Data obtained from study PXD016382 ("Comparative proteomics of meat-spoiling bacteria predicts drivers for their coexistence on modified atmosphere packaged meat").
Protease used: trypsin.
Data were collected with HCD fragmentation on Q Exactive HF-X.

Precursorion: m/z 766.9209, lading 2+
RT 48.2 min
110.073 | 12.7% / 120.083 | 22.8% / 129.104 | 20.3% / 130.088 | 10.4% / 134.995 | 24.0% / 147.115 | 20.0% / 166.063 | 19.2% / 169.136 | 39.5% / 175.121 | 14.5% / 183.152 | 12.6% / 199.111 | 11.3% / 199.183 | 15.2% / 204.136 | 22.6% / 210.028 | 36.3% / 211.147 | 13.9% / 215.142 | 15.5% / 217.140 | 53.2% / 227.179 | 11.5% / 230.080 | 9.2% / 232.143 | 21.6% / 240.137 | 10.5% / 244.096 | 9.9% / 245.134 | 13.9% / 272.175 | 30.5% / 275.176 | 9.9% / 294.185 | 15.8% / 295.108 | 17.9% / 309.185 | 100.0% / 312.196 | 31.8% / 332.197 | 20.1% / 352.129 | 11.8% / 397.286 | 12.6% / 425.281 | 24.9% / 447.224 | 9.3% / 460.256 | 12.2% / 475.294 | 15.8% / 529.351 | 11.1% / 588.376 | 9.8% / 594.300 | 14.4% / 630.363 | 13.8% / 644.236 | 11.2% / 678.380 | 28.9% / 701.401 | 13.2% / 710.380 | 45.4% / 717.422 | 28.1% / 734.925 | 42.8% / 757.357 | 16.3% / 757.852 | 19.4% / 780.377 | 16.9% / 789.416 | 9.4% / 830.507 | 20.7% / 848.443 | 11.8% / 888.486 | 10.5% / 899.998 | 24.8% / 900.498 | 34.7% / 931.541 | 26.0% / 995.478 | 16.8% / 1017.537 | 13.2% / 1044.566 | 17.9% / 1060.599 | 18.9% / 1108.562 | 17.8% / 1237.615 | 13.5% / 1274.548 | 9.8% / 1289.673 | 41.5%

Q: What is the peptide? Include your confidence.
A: IPTIIM[+15.9949]M[+15.9949]AGLQGAGK, 99%

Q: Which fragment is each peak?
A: y1 = 147.115 | y2 = 204.136 | y3 = 275.176 | y4 = 332.197 | y5 = 460.256 | y7 = 630.363 | y8 = 701.401 | y9 = 848.443 | y10 = 995.478 | y11 = 1108.562 | y14^2+ = 710.380 | b2 = 211.147 | b3 = 312.196 | b4 = 425.281 | y1-H2O = 129.104 | y1-NH3 = 130.088 | y11-CH4SO = 1044.566 | y14-CH4SO^2+ = 678.380 | b3-H2O = 294.185 | a2 = 183.152 | a4 = 397.286 | prec-CH4SO^2+ = 734.925

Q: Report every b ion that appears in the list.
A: b2, b3 and b4.